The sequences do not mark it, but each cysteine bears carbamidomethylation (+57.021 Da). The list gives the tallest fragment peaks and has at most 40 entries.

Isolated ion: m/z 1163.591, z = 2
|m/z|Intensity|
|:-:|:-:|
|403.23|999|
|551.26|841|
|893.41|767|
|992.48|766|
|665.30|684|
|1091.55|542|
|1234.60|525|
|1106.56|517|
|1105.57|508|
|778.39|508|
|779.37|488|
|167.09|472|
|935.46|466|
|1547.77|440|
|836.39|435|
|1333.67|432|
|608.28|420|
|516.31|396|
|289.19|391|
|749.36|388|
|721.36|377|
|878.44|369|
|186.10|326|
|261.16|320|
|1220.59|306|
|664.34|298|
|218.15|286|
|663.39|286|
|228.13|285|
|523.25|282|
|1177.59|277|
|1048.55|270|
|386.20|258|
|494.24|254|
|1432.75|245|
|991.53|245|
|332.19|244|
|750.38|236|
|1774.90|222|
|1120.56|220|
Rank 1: LGEHNIDVLEGGEQFIDAEKI (90%)
Modified residues: none
Explained intensity: 24%
Backbone bonds with an ion: 8 of 20
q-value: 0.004
Measured neutral mass: 2325.167 Da
Peptide ends: one end was not made by the enzyme
Order not shown by the fragments: L1-N5, E13-I21
Fragment ions:
  1547.77 y14
  551.26 b5
  664.34 b6
  779.37 b7
  878.44 b8
  991.53 b9
  1120.56 b10
  1177.59 b11
  1234.60 b12
  494.24 internal EHNI

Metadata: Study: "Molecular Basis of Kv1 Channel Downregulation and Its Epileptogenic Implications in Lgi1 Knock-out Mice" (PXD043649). The sample was taken from Mus musculus. Sample details: extract: anti-Kv1.2 immunoprecipitate (CHAPS-solubilised). The protease here was trypsin. The data come from Q Exactive.